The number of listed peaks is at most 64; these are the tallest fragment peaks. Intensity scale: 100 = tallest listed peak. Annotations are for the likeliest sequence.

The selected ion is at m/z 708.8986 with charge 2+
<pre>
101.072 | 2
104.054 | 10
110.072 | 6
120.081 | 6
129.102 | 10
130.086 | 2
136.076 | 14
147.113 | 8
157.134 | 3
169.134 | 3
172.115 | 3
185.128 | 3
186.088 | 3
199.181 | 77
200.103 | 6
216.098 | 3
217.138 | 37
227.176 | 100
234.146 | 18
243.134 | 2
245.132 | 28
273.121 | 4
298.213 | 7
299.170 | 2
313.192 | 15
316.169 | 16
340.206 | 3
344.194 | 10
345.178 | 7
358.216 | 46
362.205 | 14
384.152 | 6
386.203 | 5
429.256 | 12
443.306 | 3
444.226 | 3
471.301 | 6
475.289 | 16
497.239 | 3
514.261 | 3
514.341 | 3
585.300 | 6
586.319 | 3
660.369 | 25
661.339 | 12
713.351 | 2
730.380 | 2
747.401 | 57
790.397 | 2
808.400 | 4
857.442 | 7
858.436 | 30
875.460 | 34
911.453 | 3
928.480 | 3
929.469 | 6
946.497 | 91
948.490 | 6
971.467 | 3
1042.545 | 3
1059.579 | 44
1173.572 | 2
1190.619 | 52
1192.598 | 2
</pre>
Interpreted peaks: [(147.113, "y1 +K"), (234.146, "y2 +S"), (362.205, "y3 +Q"), (475.289, "y4 +L"), (660.369, "y6 +GQ"), (747.401, "y7 +S"), (875.460, "y8 +Q"), (946.497, "y9 +A"), (1059.579, "y10 +L"), (1190.619, "y11 +M"), (227.176, "b2 +LI"), (358.216, "b3 +M"), (471.301, "b4 +L"), (129.102, "y1-H2O"), (130.086, "y1-NH3"), (344.194, "y3-H2O"), (345.178, "y3-NH3"), (586.319, "y5-NH3"), (730.380, "y7-NH3"), (857.442, "y8-H2O"), (858.436, "y8-NH3"), (928.480, "y9-H2O"), (929.469, "y9-NH3"), (1042.545, "y10-NH3"), (340.206, "b3-H2O"), (199.181, "a2"), (443.306, "a4"), (157.134, "internal-LA-CO"), (185.128, "internal-LA"), (186.088, "internal-GQ"), (200.103, "internal-AQ"), (216.098, "internal-QS"), (217.138, "internal-IM-CO"), (245.132, "internal-IM"), (273.121, "internal-QSG"), (299.170, "internal-GQL"), (316.169, "internal-MLA"), (386.203, "internal-SGQL"), (429.256, "internal-IMLA"), (444.226, "internal-MLAQ"), (101.072, "Imm-Q"), (104.054, "Imm-M")]
Proposed sequence: LIMLAQSGQLQSK (0.99)
PTMs: none
Theoretical neutral mass: 1415.7806 Da
Explained intensity: 88%
Bonds covered: 10 of 12
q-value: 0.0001
Protein match: Double-stranded DNA-binding domain-containing protein (BJF96_g8744, A0A2J8FC68)
Protein positions: 85-97
Protein's organism: Verticillium dahliae
Measured neutral mass: 1415.783 Da
Order not shown by the fragments: G8-Q9

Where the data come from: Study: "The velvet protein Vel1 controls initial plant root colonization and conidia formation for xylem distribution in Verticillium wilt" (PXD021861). Biological source: Verticillium dahliae JR2. Conditions of this sample: strain: JR2; material: mycelium; medium: potato dextrose medium; time: 72 h growth; extract: GFP-Trap affinity pull-down. Protease used: trypsin. Recorded on Q Exactive HF. Note that fragments of known charge are reported as if singly charged.